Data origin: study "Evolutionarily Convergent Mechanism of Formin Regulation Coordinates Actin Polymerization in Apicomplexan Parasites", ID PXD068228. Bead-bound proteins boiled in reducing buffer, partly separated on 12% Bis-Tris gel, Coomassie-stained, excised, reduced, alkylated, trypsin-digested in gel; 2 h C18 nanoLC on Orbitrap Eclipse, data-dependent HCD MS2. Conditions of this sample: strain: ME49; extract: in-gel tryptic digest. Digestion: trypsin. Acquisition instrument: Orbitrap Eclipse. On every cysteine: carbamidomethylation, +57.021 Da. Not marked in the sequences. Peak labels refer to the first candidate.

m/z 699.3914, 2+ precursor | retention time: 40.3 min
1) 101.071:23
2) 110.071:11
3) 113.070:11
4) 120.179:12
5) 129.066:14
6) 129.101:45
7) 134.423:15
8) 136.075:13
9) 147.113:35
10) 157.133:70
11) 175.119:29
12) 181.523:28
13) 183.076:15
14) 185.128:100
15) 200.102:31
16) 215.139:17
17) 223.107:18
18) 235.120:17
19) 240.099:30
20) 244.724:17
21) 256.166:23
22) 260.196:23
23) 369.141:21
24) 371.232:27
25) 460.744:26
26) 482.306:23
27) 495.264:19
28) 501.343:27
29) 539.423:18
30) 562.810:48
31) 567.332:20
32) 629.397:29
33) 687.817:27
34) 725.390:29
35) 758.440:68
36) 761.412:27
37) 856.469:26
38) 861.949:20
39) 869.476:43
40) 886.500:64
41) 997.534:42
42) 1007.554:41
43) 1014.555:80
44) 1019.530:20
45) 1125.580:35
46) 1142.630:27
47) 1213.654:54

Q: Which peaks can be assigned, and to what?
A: 147.113 [y(1)+] | 260.196 [y(2)+] | 501.343 [y(4)+] | 629.397 [y(5)+] | 758.440 [y(6)+] | 886.500 [y(7)+] | 1014.555 [y(8)+] | 1213.654 [y(10)+] | 185.128 [b(2)+] | 256.166 [b(3)+] | 129.101 [y(1)-H2O+] | 371.232 [y(3)-NH3+] | 869.476 [y(7)-NH3+] | 997.534 [y(8)-NH3+] | 1125.580 [y(9)-NH3+] | 562.810 [y(9)-H2O++] | 157.133 [a(2)+] | 200.102 [int AQ] | 101.071 [immonium Q]

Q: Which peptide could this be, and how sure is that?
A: ALAQQQEQLQLK
Probability: 99%